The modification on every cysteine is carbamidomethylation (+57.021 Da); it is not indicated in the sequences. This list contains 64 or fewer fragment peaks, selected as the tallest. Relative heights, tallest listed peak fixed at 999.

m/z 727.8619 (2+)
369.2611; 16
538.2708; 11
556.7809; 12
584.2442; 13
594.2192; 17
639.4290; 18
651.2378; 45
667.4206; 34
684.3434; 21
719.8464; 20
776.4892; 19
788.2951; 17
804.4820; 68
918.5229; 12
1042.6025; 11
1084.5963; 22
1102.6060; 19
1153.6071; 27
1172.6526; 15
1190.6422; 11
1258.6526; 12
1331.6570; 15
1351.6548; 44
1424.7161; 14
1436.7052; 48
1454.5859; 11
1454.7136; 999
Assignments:
594.2192,y6
651.2378,y7 +G
788.2951,y8 +H
369.2611,b3 +RVL
667.4206,b6 +GQL
804.4820,b7 +H
918.5229,b9 +GG
1102.6060,b11 +PS
1084.5963,b11-H2O
1331.6570,b13-H2O
639.4290,a6
776.4892,a7
1454.7136,p
Best candidate: RVLGQLHGGPSSCS
Chance of being right: 90%
Alternatives: none found
PTMs: only the fixed ones
Molecular formula: C59H99N21O20S
Error: -0.2 ppm
Explained intensity: 83%
Backbone bonds with an ion: 6 of 13
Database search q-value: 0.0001
Measured neutral mass: 1453.709 Da
Cleavage: one end was not made by the enzyme

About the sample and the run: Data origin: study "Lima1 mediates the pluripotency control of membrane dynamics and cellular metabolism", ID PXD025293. The sample derives from Mus musculus. Recorded for this sample: treatment: proximity-dependent biotinylation of Lima1 interactors; extract: anti-biotin antibody enrichment of biotinylated peptides. Protease used: trypsin. MS/MS acquired on timsTOF Pro. Multiply charged fragments may be listed at their singly charged m/z, since the data were charge-deconvoluted.